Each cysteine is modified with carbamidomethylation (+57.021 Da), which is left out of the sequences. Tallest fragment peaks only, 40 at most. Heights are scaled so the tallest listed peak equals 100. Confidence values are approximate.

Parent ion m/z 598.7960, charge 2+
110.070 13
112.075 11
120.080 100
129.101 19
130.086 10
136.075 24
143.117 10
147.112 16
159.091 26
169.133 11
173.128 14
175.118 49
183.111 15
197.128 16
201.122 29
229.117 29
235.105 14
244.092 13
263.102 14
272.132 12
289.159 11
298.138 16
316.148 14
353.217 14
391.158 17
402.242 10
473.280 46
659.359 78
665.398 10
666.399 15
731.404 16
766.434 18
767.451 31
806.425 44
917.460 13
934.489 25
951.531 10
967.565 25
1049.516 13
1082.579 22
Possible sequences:
1. FDQFWAINR [99%]
Chemical formula: C57H77N15O14
Precursor mass error: +0.0 ppm
Intensity explained: 54%
Cleavages seen: 8 of 8
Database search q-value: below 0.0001
Source protein: Autophagy protein 5 (Atg5, Q99J83)
Protein positions: 162-170
Precursor neutral mass: 1195.577 Da
Residues the ladder does not order: none
Labelled peaks: 175.118 (y1) | 289.159 (y2) | 402.242 (y3) | 473.280 (y4) | 659.359 (y5) | 806.425 (y6) | 934.489 (y7) | 1049.516 (y8) | 263.102 (b2) | 391.158 (b3) | 272.132 (y2-NH3) | 917.460 (y7-NH3) | 235.105 (a2) | 244.092 (internal-DQ) | 120.080 (imm F) | 159.091 (imm W)

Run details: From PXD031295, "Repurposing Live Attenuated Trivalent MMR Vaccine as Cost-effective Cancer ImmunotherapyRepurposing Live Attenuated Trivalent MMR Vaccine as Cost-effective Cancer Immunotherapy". In terms of species, the sample is from Mus musculus. Sample details: strain: Hepa 1-6 syngeneic tumor; material: tumor tissue, formalin-fixed paraffin-embedded. Proteins were subjected to digestion with trypsin. Recorded on Orbitrap Exploris 480.